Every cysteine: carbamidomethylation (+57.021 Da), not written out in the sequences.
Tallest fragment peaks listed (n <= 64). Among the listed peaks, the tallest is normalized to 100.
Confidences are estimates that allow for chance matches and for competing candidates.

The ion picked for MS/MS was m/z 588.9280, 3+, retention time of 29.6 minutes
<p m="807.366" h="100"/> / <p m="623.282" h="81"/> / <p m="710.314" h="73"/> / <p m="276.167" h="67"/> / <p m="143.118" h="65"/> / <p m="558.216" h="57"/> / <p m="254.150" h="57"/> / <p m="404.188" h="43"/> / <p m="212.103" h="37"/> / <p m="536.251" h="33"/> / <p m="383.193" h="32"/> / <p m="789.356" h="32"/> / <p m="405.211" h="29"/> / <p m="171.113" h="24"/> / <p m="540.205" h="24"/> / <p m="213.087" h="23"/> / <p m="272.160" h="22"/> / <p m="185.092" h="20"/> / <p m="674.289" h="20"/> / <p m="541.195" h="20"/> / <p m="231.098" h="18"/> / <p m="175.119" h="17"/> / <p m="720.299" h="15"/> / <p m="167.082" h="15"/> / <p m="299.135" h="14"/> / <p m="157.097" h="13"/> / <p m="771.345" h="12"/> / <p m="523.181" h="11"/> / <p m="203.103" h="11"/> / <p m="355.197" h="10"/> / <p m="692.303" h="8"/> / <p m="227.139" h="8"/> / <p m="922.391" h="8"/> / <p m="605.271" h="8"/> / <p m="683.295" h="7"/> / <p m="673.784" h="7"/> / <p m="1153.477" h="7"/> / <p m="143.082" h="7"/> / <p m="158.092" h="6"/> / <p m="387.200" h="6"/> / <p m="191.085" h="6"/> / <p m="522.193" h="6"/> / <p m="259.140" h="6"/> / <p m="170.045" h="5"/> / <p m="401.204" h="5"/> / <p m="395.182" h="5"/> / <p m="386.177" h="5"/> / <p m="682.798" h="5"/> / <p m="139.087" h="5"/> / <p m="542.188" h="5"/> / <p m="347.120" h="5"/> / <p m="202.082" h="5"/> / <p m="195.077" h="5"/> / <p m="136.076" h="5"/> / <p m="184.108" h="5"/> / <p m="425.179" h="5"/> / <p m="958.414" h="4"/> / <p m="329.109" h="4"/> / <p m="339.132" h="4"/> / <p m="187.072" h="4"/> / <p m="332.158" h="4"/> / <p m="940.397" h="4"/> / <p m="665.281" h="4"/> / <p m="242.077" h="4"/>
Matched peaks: 807.366 is y7, 623.282 is y5, 710.314 is y6, 276.167 is y2, 143.118 is a2, 558.216 is internal-PNSGSD, 254.150 is b3-H2O, 404.188 is y7 2+, 212.103 is internal-PN, 536.251 is y4, 383.193 is b4-H2O, 789.356 is y7-H2O, 405.211 is y3, 171.113 is b2, 213.087 is internal-DP, 272.160 is b3, 185.092 is internal-PS, 231.098 is internal-TE, 175.119 is y1, 167.082 is internal-PS-H2O, 299.135 is internal-PNS, 157.097 is internal-PS-CO, 203.103 is internal-TE-CO, 692.303 is y6-H2O, 922.391 is y8, 605.271 is y5-H2O, 683.295 is y13 2+ 13C, 673.784 is y13-H2O 2+, 1153.477 is y11, 158.092 is y1-NH3, 387.200 is y3-H2O, 259.140 is y2-NH3, 401.204 is b4, 395.182 is y7-H2O 2+, 682.798 is y13 2+, 347.120 is internal-SGSD, 202.082 is internal-NS, 184.108 is internal-PN-CO, 958.414 is b10, 940.397 is b10-H2O
Sequence: GLTEPNSGSDPSSMETR
How sure: high
Mods: none | Elemental formula: C69H113N21O31S | Calculated monoisotopic mass: 1763.7632 Da | Precursor error: -0.6 ppm | Cleavages seen: 12 of 16 | Source protein: Glutaryl-CoA dehydrogenase, mitochondrial (GCDH, Q92947) | Stretches of unproven order: G1-L2, P5-N6, S7-S9

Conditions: Sampled organism(s): Homo sapiens. The technique used to fragment the peptides was HCD.